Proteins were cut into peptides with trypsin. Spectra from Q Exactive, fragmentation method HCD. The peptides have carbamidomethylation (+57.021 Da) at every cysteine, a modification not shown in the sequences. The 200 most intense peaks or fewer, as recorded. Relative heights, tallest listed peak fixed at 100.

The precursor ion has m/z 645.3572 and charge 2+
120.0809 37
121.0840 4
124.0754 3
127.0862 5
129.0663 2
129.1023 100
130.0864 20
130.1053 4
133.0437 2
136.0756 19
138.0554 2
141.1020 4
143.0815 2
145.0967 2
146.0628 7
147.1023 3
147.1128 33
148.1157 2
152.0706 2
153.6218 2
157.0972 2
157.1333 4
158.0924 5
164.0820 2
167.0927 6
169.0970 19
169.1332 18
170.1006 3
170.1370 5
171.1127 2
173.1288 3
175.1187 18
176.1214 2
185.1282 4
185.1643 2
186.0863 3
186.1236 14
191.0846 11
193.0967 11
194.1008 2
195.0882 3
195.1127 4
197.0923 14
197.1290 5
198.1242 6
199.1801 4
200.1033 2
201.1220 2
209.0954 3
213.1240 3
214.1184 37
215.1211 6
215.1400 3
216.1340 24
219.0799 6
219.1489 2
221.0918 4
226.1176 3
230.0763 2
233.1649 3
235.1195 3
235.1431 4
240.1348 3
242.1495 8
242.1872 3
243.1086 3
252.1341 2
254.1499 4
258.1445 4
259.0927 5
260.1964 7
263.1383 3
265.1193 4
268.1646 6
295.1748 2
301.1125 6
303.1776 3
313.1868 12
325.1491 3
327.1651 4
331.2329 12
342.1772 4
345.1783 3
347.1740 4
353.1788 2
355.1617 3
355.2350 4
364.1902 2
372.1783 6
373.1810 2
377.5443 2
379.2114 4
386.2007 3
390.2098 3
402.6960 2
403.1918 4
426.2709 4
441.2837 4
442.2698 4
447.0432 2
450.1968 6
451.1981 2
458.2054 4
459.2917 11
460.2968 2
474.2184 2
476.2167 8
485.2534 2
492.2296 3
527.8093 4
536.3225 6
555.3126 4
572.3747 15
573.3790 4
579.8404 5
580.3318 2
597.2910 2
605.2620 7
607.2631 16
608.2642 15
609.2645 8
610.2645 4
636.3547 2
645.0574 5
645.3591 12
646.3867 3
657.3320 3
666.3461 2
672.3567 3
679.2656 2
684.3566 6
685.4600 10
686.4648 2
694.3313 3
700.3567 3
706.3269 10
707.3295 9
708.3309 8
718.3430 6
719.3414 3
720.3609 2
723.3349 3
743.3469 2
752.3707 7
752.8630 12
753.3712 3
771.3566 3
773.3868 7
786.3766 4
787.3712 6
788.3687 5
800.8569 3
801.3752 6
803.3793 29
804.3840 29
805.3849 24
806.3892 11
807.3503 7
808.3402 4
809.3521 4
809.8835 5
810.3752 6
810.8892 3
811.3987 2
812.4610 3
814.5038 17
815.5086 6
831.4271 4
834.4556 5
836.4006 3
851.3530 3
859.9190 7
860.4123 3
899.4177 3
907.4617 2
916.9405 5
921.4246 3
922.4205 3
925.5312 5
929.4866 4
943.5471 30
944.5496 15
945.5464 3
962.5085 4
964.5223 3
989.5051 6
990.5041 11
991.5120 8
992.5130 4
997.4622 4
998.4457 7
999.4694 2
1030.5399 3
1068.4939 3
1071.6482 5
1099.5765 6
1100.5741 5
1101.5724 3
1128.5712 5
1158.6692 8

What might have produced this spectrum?
MSKEEIIQAIK
Probability: 0.99

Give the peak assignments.
y1-H2O (129.1023); y1-NH3 (130.0864); y1-H2O isotope (130.1053); y1 (147.1128); y1 isotope (148.1157); a2 (191.0846); b2 (219.0799); y2-H2O (242.1872); y2 (260.1964); internal-IQA (313.1868); internal-SKE-H2O (327.1651); y3 (331.2329); internal-SKE (345.1783); b3 (347.1740); internal-IIQ (355.2350); internal-EEI (372.1783); internal-EEI isotope (373.1810); internal-IIQA (426.2709); y4-H2O (441.2837); y4-NH3 (442.2698); b4-H2O (458.2054); y4 (459.2917); y4 isotope (460.2968); internal-SKEE (474.2184); b4 (476.2167); y9-NH3 2+ (527.8093); y9 2+ (536.3225); y5 (572.3747); y5 isotope (573.3790); y10 2+ (579.8404); b5 (605.2620); parent-H2O 2+ (636.3547); parent 2+ (645.3591); y6 (685.4600); y6 isotope (686.4648); b6 (718.3430); b6 isotope (719.3414); y7 (814.5038); y7 isotope (815.5086); b7 (831.4271); y8-H2O (925.5312); y8 (943.5471); y8 isotope (944.5496); y8 2nd isotope (945.5464); y9 (1071.6482); y10 (1158.6692)

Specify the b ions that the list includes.
b2, b3, b4, b5, b6 and b7.

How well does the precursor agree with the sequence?
Error in ppm: -4.8 (calculated m/z 645.3603).